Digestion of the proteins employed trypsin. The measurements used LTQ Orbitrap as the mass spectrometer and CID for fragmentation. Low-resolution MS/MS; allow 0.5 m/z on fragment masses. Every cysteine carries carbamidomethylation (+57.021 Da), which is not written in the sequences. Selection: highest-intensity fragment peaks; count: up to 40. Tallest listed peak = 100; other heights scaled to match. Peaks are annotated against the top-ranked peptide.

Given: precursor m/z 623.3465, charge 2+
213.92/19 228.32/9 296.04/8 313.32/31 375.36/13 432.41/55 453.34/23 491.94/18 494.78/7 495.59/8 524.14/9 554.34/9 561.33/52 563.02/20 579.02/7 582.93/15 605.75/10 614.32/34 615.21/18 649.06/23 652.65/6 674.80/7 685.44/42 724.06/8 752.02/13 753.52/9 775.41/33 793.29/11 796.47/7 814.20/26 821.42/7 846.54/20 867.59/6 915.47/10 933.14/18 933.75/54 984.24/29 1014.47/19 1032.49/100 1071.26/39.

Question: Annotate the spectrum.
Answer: 375.36 (y3 +LSR) | 432.41 (y4 +G) | 561.33 (y5 +E) | 775.41 (y7 +TI) | 846.54 (y8 +A) | 933.75 (y9 +S) | 1032.49 (y10 +V) | 213.92 (b2 +NV) | 313.32 (b3 +V) | 685.44 (b7) | 814.20 (b8 +E) | 915.47 (y9-H2O) | 1014.47 (y10-H2O) | 296.04 (b3-NH3) | 453.34 (b5-H2O) | 554.34 (b6-H2O) | 796.47 (b8-H2O) | 614.32 (parent-H2O 2+)

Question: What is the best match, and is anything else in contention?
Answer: NVVSATIEGLSR, 0.99

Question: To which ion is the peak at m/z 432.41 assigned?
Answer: The ion y4 accounts for m/z 432.41: the last 4 residues (GLSR), charge 1+.

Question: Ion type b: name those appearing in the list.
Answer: b2, b3, b7 and b8.

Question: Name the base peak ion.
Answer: The peak at m/z 1032.49 is assigned to y10, which represents the last 10 residues (VSATIEGLSR), charge 1+.

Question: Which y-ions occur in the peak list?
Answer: y3, y4, y5, y7, y8, y9 and y10.